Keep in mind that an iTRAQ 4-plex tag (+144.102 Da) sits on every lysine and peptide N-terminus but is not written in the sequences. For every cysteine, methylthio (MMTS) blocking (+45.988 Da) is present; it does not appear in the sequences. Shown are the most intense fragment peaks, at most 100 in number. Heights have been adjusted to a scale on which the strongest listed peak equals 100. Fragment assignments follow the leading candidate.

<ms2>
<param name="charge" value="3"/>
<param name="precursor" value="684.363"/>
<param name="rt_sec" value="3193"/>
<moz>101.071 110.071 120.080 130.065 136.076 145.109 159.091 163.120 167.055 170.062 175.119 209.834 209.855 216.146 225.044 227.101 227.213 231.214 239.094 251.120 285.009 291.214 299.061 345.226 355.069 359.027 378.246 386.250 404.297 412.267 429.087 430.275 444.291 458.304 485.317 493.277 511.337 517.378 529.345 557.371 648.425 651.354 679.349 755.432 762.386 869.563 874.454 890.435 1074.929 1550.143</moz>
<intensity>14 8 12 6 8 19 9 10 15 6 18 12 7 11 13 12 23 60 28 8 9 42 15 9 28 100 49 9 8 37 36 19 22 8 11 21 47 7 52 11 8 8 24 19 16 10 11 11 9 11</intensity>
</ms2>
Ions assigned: 529.345 is b4, 378.246 is y2, 511.337 is b4-H2O, 291.214 is y1, 412.267 is b3-H2O, 679.349 is y4, 493.277 is y3, 430.275 is b3, 145.109 is cleaved tag, 755.432 is b6, 762.386 is y5-CH4SO, 101.071 is imm(Q), 216.146 is b1, 159.091 is imm(W)
Suggested sequence: ALTVPELTQQM[+15.9949]WDSK
Probability correct: 0.99
Formula: C85[13C]6H147N21[15N]2O28S
Explained intensity: 39%
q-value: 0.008
Order not fixed by the main ion series: L2-T3, P5-E6, L7-M11

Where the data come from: The study's record names Triticum aestivum and Triticum turgidum subsp. durum. Flour extracted with 50% 1-propanol/Tris/DTT (total extractable protein), acetone precipitation, trypsin digestion, iTRAQ 4-plex labelling, high-pH RP fractionation into 12 fractions, nanoLC on PepMap C18 with Q Exactive HF DDA. Sample conditions: material: wholemeal flour (grain); extract: total extractable protein (50% 1-propanol, Tris-HCl, DTT), tryptic peptides; itraq mix: control cultivar (114, 116) and ATI-silenced line (115, 117). Proteins were proteolysed with trypsin. Acquisition instrument: Q Exactive HF.